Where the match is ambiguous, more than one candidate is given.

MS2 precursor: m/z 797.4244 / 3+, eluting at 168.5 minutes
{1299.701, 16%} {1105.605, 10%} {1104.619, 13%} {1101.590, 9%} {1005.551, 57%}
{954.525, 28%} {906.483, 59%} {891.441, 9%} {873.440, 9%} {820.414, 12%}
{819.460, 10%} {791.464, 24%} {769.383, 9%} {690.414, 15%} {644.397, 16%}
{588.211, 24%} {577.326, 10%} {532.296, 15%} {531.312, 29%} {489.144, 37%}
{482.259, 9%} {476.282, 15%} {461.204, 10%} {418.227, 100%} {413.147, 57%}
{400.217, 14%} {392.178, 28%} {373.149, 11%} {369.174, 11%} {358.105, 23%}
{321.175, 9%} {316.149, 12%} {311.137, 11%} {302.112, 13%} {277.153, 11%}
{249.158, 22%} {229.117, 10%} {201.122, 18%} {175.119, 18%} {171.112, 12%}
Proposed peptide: IYDLSIDALSPTFYFLLPSSK 99%
Mods: none | Theoretical neutral mass: 2389.2457 Da | Matched intensity: 48% | Cleavages seen: 12 of 20 | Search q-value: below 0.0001 | From protein: E3 ubiquitin-protein ligase UBR4 (Ubr4, A2AN08) | Position in protein: 2023-2043 | Taxon: Mus musculus | Order taken from the database: I1-Y2, L4-D7, L9-S10, P11-T12, S19-K21
Peak annotations:
mz,ion
201.122,int. LS
229.117,int. DL
249.158,a2
277.153,b2
311.137,int. FY
316.149,int. DLS
321.175,y3
392.178,b3
400.217,y4-H2O
418.227,y4
531.312,y5
644.397,y6
769.383,int. PTFYFL
791.464,y7
820.414,b7
873.440,b8-H2O
891.441,b8
954.525,y8
1101.590,y9
1299.701,y11

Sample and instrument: Species of origin: Mus musculus. Conditions of this sample: treatment: proximity labeling with Lamp1 bait. The sample was digested using trypsin. Recorded with HCD fragmentation (instrument: Q Exactive).